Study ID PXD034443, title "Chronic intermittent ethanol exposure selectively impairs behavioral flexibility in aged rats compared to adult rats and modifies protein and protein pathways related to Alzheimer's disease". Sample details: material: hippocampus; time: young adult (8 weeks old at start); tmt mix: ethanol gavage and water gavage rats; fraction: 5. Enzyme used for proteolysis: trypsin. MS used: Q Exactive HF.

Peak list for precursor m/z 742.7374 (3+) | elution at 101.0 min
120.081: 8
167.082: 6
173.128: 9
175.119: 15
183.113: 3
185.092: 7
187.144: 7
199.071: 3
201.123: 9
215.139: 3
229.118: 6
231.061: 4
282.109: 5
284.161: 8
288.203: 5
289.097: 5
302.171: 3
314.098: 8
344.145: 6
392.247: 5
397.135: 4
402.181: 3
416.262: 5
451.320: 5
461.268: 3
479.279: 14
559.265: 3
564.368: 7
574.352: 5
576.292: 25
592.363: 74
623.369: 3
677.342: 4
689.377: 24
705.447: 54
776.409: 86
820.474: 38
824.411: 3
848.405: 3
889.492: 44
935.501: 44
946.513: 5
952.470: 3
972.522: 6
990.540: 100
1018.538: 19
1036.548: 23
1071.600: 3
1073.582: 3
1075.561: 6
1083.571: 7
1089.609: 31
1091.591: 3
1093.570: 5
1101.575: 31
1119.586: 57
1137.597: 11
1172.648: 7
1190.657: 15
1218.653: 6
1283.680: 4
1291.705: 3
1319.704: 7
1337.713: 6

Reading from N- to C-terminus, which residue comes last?
Arginine, symbol R.

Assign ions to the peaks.
175.12 -> y1+, 288.20 -> y2+, 416.26 -> y3+, 576.29 -> y4+, 689.38 -> y5+, 776.41 -> y6+, 889.49 -> y7+, 990.54 -> y8+, 1089.61 -> y9+, 1190.66 -> y10+, 1291.71 -> y11+, 392.25 -> b1+, 479.28 -> b2+, 592.36 -> b3+, 705.45 -> b4+, 820.47 -> b5+, 935.50 -> b6+, 1036.55 -> b7+, 1137.60 -> b8+, 1337.71 -> b10+, 559.27 -> y4-NH3+, 972.52 -> y8-H2O+, 1071.60 -> y9-H2O+, 1172.65 -> y10-H2O+, 461.27 -> b2-H2O+, 574.35 -> b3-H2O+, 1018.54 -> b7-H2O+, 1119.59 -> b8-H2O+, 1218.65 -> b9-H2O+, 1319.70 -> b10-H2O+, 564.37 -> a3+, 173.13 -> SL-CO internal, 183.11 -> SL-H2O internal, 187.14 -> TL-CO internal, 201.12 -> SL internal, 215.14 -> TL internal, 229.12 -> LD internal, 231.06 -> DD internal, 284.16 -> TTV-H2O internal, 289.10 -> C(cam)Q internal, 302.17 -> TTV internal, 344.15 -> LDD internal, 402.18 -> LC(cam)Q internal

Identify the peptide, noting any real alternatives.
  (tmtpro)-SSLLDDTTVTLSLC(cam)QLR | firm
Likely co-fragmented peptide: (tmtpro)-EDQFQLSLLAAMGNTQR/3 at m/z 742.72, with 677.34 -> b3+, 824.41 -> b4+, 848.41 -> y8+, 952.47 -> b5+